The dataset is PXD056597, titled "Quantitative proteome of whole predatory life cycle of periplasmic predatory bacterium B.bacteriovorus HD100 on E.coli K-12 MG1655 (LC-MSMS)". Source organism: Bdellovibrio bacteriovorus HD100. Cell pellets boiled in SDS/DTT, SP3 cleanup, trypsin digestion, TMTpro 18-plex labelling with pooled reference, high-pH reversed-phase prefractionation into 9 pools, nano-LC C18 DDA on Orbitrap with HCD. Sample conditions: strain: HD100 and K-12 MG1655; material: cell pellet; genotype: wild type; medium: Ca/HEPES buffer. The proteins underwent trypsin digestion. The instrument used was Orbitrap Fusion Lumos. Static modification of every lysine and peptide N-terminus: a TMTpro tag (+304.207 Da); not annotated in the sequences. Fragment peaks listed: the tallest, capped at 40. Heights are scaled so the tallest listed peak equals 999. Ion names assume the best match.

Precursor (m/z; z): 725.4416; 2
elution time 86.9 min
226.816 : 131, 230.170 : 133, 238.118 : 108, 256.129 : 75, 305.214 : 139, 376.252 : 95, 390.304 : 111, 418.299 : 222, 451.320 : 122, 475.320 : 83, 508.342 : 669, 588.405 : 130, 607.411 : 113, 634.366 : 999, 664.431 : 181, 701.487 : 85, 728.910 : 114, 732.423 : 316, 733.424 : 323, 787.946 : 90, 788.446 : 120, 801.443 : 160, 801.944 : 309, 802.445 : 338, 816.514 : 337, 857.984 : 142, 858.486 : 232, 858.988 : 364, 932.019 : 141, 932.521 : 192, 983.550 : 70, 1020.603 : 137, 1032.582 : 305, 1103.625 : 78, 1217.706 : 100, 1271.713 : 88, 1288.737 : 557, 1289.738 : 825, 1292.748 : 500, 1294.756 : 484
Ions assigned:
| m/z | ion |
|---|---|
| 634.366 | y6+ |
| 1032.582 | y10+ |
| 418.299 | b1+ +I |
| 475.320 | b2+ +G |
| 588.405 | b3+ +L |
| 701.487 | b4+ +I |
| 816.514 | b5+ +D |
| 1020.603 | b7+ +FG |
| 390.304 | a1+ |
| 305.214 | tag ion |
Ranked matches:
* IGLIDFGVVGR (confidence 99%)
Mods: only the fixed ones | Calculated mass: 1448.8676 Da | Intensity explained: 26% | Bond coverage: 6 of 10 | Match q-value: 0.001 | Protein match: Gene product involved in ubiquinone production (aarF, Q6MQN8) | Location: 259-269 | Organism: Bdellovibrio bacteriovorus | Neutral mass: 1448.869 Da